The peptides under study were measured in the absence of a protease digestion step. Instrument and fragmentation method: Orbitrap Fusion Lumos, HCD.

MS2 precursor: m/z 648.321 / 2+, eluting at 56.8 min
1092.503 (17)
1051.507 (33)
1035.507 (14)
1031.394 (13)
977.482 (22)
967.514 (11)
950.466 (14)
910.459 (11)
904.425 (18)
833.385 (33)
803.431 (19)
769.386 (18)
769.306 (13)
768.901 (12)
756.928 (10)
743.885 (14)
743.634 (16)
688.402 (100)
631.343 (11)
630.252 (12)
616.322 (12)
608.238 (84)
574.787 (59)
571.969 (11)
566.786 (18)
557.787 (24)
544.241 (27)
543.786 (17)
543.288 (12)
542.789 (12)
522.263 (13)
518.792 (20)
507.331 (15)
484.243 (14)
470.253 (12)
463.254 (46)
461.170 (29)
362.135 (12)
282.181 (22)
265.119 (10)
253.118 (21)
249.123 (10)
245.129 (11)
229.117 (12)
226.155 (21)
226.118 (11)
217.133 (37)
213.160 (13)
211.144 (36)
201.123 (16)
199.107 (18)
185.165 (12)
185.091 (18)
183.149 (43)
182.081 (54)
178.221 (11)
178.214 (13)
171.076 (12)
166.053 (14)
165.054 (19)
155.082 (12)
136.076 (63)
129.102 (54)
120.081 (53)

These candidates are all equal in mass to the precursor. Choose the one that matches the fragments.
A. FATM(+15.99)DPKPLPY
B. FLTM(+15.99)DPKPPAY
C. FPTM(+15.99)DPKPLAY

Which one? C, FPTM(+15.99)DPKPLAY.

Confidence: 0.99
Peak identities:
ion	m/z
y1	182.081
y2	253.118
y4	463.254
y6	688.402
y7	803.431
y8	950.466
y9	1051.507
y10++	574.787
b2	245.129
b5	608.238
b7	833.385
b9++	522.263
b10++	557.787
y10-CH4SO++	542.789
b5-CH4SO	544.241
b7-CH4SO	769.386
a2	217.133
precursor-CH4SO++	616.322
internal-PL-CO	183.149
internal-PT	199.107
internal-PL	211.144
internal-PK	226.155
internal-PLA	282.181
internal-PTM(+15.99)D	461.170
internal-PKPLA	507.331
imm F	120.081
imm Y	136.076
y10-CH4SO++ 13C	543.288